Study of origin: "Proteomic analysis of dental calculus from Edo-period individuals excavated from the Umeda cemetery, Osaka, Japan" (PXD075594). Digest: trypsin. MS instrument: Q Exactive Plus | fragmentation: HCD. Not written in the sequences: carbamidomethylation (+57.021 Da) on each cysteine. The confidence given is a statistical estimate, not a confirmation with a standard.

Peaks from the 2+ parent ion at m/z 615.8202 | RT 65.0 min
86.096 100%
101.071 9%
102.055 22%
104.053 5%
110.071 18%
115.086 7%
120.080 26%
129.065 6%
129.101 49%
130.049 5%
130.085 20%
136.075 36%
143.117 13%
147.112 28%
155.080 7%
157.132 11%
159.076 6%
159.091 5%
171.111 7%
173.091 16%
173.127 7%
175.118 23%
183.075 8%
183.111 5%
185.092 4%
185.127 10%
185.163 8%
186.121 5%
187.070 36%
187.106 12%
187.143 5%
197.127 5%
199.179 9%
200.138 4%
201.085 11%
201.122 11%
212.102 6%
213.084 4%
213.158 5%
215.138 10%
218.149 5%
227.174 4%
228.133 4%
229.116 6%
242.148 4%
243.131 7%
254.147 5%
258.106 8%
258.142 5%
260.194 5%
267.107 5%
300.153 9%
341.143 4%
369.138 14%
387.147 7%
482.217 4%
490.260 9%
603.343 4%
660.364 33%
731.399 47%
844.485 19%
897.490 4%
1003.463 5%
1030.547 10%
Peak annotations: 86.096 imm L/I, 101.071 int(AG-CO), 102.055 a1, 129.065 int(AG), 143.117 int(GL-CO), 157.132 int(IA-CO), 159.076 int(GE-CO), 171.111 int(GL), 173.091 a2, 173.127 int(TV-CO), 175.118 y1, 183.075 b2-H2O, 183.111 int(TV-H2O), 185.127 int(IA), 187.070 int(GE), 187.143 int(LT-CO), 197.127 int(LT-H2O), 201.085 b2, 201.122 int(TV), 215.138 int(LT), 242.148 int(IAG), 243.131 int(EI), 258.106 b3, 300.153 int(GEI), 369.138 b4-H2O, 387.147 b4, 482.217 b5-H2O, 490.260 y4, 603.343 y5, 660.364 y6, 731.399 y7, 844.485 y8, 1030.547 y10
Best hit: EAGEIAGLTVDR
Match probability: 0.99
Modifications: none | Precursor error: +0.5 ppm | Intensity explained: 61% | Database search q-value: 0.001